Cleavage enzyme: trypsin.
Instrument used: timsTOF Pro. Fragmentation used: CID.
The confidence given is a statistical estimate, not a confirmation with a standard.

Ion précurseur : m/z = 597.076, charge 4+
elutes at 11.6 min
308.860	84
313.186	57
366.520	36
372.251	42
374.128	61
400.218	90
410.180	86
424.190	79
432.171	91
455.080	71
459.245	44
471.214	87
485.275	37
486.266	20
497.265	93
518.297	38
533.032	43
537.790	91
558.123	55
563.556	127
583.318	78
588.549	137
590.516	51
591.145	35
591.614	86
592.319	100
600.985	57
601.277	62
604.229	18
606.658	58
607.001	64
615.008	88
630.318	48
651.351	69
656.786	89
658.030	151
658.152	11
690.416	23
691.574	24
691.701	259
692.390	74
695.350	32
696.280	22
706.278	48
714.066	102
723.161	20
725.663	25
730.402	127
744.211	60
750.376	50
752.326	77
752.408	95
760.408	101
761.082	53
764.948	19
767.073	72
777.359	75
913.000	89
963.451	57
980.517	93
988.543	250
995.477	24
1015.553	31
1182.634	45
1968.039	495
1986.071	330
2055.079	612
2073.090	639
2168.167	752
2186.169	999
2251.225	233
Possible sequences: not identified